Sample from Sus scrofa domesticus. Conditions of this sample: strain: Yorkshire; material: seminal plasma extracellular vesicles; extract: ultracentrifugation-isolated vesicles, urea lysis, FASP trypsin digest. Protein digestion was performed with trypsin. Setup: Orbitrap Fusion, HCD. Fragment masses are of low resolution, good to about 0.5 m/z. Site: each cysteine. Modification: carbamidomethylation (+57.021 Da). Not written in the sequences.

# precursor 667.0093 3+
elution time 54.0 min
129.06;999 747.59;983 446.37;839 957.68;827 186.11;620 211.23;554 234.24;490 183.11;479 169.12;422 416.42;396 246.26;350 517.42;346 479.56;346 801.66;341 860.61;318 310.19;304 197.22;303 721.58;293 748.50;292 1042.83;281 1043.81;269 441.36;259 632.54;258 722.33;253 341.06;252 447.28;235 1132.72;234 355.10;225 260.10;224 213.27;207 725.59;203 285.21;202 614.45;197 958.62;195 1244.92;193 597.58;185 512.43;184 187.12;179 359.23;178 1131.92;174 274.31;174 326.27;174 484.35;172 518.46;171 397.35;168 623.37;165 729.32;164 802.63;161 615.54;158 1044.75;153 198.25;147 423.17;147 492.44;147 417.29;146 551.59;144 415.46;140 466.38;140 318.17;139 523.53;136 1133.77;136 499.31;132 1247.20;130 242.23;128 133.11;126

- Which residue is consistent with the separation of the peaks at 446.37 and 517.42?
  Difference 71.05, in line with alanine (A) (residue mass 71.04).

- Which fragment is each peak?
  y2 = 234.24; b2 = 242.23; y4 = 446.37; y4 isotope = 447.28; y9++ = 479.56; y5 = 517.42; b5 = 551.59; y6-H2O = 614.45; y6 = 632.54; b7 = 725.59; y7 = 747.59; y7 isotope = 748.50; y8 = 860.61; y9 = 957.68; y9 isotope = 958.62; b10 = 1042.83

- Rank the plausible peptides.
  KIPIVSSMADPLDDAPDSK (prob. 99%)

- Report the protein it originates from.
  Na(+)/H(+) exchange regulatory cofactor NHE-RF3 (PDZK1, A0A4X1SL02), residues 481 to 499.

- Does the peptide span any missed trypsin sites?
  The enzyme failed to cut after K1, giving a count of 1.

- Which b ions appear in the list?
  b2, b5, b7 and b10.